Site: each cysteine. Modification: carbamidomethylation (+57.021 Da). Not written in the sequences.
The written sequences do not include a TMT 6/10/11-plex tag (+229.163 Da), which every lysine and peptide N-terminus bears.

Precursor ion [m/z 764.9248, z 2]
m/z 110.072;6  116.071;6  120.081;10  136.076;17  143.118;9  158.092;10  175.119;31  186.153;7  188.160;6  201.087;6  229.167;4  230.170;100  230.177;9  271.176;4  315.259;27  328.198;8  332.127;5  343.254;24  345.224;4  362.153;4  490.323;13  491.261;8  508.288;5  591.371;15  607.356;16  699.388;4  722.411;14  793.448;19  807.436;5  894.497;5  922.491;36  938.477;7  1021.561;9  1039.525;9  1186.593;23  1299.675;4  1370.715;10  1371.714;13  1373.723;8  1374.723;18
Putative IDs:
1. IFTMAEVYGIR (prob. 0.99)
Modifications: only the fixed ones | Molecular formula: C68[13C]4H114N15[15N]O18S | Monoisotopic mass: 1527.8322 Da | Precursor mass error: +1.8 ppm | Matched intensity: 80% | Backbone bonds with an ion: 9 of 10 | Protein match: Importin-9 (IPO9, Q96P70) | Protein positions: 196-206 | Species: Homo sapiens | Observed mass: 1527.835 Da | Residues whose order the peaks leave open: G9-I10
Fragment ions: 230.170 is cleaved tag, 922.491 is b(6), 175.119 is y(1), 315.259 is a(1), 343.254 is b(1), 1186.593 is y(10), 793.448 is b(5), 136.076 is imm(Y), 607.356 is y(5), 591.371 is b(3), 722.411 is b(4), 490.323 is b(2), 158.092 is y(1)-NH3, 120.081 is imm(F), 1039.525 is y(9), 1021.561 is b(7), 328.198 is y(3)-NH3, 491.261 is y(4)-NH3, 938.477 is y(8), 201.087 is int(AE), 894.497 is a(6), 807.436 is y(7), 332.127 is int(MAE), 508.288 is y(4), 345.224 is y(3), 271.176 is y(2)-NH3

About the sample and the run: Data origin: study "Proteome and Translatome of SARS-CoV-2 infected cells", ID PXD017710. Source organism: Homo sapiens. Experimental condition: run type: fraction series; material: cells; fraction: 7. The sample was digested using trypsin. Instrument used: Q Exactive HF. Fragmentation used: HCD.